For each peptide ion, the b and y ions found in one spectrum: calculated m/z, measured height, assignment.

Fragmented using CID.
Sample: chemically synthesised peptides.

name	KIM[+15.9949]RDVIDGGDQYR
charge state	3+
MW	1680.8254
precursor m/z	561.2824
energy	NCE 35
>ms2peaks
175.119 (3) [y1]
242.186 (1) [b2]
330.679 (12) [b5++]
338.182 (5) [y2]
348.159 (4) [y6++]
380.213 (13) [b6++]
389.222 (1) [b3]
405.672 (7) [y7++]
436.755 (32) [b7++]
462.215 (19) [y8++]
466.241 (36) [y3]
494.268 (59) [b8++]
522.779 (4) [b9++]
545.323 (1) [b4]
551.290 (4) [b10++]
581.268 (7) [y4]
608.803 (32) [b11++]
638.289 (16) [y5]
647.313 (4) [y11++]
660.350 (5) [b5]
672.832 (4) [b12++]
695.311 (100) [y6]
720.830 (38) [y12++]
754.364 (2) [b13++]
759.418 (8) [b6]
777.372 (80) [y13++]
810.338 (73) [y7]
872.502 (4) [b7]
923.422 (11) [y8]
987.529 (1) [b8]
1022.490 (5) [y9]

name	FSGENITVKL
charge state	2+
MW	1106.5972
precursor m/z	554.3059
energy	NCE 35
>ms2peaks
235.108 (33) [b2]
260.197 (52) [y2]
359.265 (13) [y3]
421.172 (8) [b4]
437.256 (2) [y8++]
460.313 (57) [y4]
480.772 (8) [y9++]
488.759 (12) [b9++]
535.215 (4) [b5]
573.397 (8) [y5]
648.299 (34) [b6]
687.440 (29) [y6]
749.346 (10) [b7]
816.483 (7) [y7]
848.415 (67) [b8]
873.504 (100) [y8]
960.536 (20) [y9]
976.510 (7) [b9]

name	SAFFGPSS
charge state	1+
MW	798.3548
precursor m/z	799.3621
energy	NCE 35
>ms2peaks
290.135 (42) [y3]
306.145 (6) [b3]
347.156 (44) [y4]
453.213 (10) [b4]
494.225 (100) [y5]
510.235 (44) [b5]
607.287 (9) [b6]
641.293 (72) [y6]
694.320 (33) [b7]
712.330 (2) [y7]

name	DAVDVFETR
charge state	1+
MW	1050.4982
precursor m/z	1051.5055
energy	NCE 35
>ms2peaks
401.167 (3) [b4]
500.235 (2) [b5]
552.278 (4) [y4]
647.304 (2) [b6]
651.346 (100) [y5]
766.373 (3) [y6]
776.346 (5) [b7]
865.441 (2) [y7]
936.479 (96) [y8]

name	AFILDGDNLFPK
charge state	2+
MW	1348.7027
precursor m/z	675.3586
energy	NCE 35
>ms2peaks
219.113 (19) [b2]
244.166 (53) [y2]
332.197 (44) [b3]
391.234 (44) [y3]
445.281 (19) [b4]
504.318 (5) [y4]
509.764 (3) [y9++]
560.308 (24) [b5]
566.306 (52) [y10++]
617.329 (3) [b6]
618.361 (9) [y5]
639.840 (3) [y11++]
732.356 (4) [b7]
733.388 (10) [y6]
790.409 (54) [y7]
846.399 (3) [b8]
905.436 (100) [y8]
959.483 (30) [b9]
1018.520 (77) [y9]
1106.552 (76) [b10]
1131.604 (16) [y10]
1203.604 (2) [b11]

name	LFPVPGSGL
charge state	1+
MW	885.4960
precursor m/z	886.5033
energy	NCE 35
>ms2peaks
430.230 (100) [y5]
457.281 (2) [b4]
611.355 (2) [b6]
626.351 (45) [y7]
698.387 (5) [b7]
755.409 (4) [b8]
773.419 (2) [y8]

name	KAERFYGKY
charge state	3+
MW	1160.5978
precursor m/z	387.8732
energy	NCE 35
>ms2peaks
165.095 (4) [b3++]
182.081 (12) [y1]
367.198 (8) [y3]
417.219 (4) [y6++]
426.722 (8) [b7++]
481.740 (12) [y7++]
490.769 (69) [b8++]
517.259 (100) [y8++]
852.436 (4) [b7]

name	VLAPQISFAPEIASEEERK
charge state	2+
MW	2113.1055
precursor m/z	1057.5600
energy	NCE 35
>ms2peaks
432.257 (2) [y3]
509.308 (2) [b5]
545.772 (1) [y9++]
561.299 (3) [y4]
594.299 (2) [y10++]
622.392 (5) [b6]
690.342 (2) [y5]
709.424 (2) [b7]
777.374 (6) [y6]
803.410 (4) [y14++]
848.411 (9) [y7]
856.493 (5) [b8]
867.439 (1) [y15++]
915.965 (100) [y16++]
927.530 (7) [b9]
951.484 (28) [y17++]
961.495 (7) [y8]
984.507 (1) [b18++]
1008.026 (2) [y18++]
1024.583 (2) [b10]
1090.537 (2) [y9]
1187.590 (57) [y10]
1258.627 (30) [y11]
1266.709 (2) [b12]
1337.746 (2) [b13]
1405.696 (15) [y12]
1492.728 (31) [y13]
1605.812 (7) [y14]
1733.870 (1) [y15]
1830.923 (4) [y16]

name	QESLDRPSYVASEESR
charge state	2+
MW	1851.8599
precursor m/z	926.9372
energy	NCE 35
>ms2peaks
391.194 (6) [y3]
640.815 (100) [y11++]
678.305 (3) [y6]
729.353 (6) [b6]
777.374 (3) [y7]
798.387 (59) [y14++]
1124.522 (28) [y10]
1280.623 (3) [y11]
1462.681 (6) [b13]
1591.724 (9) [b14]